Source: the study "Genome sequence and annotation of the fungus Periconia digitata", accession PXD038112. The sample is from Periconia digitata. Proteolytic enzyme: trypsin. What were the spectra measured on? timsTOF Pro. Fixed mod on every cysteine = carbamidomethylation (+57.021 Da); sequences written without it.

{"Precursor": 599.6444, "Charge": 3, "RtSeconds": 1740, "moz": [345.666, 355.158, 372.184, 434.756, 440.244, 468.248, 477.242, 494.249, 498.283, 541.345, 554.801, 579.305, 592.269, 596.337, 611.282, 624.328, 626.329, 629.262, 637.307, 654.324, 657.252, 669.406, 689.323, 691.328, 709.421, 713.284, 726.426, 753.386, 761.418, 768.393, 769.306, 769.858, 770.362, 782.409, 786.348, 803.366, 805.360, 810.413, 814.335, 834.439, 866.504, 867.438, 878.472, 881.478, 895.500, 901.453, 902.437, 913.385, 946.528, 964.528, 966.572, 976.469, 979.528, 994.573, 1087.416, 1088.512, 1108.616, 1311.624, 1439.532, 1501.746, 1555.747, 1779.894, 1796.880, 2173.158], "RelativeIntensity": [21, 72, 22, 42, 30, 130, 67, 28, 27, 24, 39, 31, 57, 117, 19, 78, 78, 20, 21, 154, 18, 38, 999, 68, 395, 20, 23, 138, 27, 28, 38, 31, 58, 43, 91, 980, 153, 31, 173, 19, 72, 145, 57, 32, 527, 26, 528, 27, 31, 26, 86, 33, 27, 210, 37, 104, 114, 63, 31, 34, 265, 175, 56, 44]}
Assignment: LKPEQLWVNPDCGLK
Assignment confidence: 0.99
PTMs: only the fixed ones
Formula: C81H129N21O23S
Calculated monoisotopic mass: 1795.9291 Da
Error: -9.9 ppm
Explained intensity: 71%
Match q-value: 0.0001
Specificity: one end was not made by the enzyme
Order not fixed by the main ion series: L1-K2, P3-Q5, C12-K15
Peaks accounted for: 355.158: PEQ internal, 477.242: y4, 554.801: b9++, 579.305: b5-NH3, 592.269: y5, 596.337: b5, 654.324: PEQLW internal, 689.323: y6, 709.421: b6, 753.386: PEQLWV internal, 769.858: y13-NH3++, 786.348: y7-NH3, 803.366: y7, 878.472: b7-NH3, 895.500: b7, 902.437: y8, 966.572: a8, 994.573: b8, 1088.512: y9, 1108.616: b9, 1311.624: y11-H2O, 1555.747: y13